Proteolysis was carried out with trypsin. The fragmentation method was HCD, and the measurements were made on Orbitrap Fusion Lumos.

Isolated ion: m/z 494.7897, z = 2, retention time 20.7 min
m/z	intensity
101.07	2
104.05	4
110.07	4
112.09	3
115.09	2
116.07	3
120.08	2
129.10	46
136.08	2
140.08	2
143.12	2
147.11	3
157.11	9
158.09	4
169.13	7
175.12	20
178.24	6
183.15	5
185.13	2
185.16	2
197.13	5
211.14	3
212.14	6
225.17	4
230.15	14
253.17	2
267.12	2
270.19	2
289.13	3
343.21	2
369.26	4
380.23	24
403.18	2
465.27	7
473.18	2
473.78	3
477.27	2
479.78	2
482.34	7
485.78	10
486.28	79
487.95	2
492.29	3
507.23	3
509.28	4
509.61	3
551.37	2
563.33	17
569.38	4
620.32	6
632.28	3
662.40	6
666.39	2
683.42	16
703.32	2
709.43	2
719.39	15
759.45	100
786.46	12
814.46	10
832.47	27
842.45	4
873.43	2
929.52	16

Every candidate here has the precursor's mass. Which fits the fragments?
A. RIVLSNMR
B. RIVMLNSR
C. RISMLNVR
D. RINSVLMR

Candidate A. b and y ions matched to peaks: 11 for A, 7 for B, 5 for C and 6 for D.

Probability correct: 0.99
Assigned peaks: 104.05: imm(M), 112.09: imm(R-NH3), 157.11: y1-H2O, 158.09: y1-NH3, 175.12: y1, 253.17: b2-NH3, 270.19: b2, 289.13: y2-NH3, 369.26: b3, 403.18: y3-NH3, 482.34: b4, 485.78: precursor-H2O++, 486.28: precursor-NH3++, 507.23: y4, 551.37: b5-H2O, 569.38: b5, 620.32: y5, 666.39: b6-NH3, 683.42: b6, 719.39: y6, 786.46: a7, 814.46: b7, 832.47: y7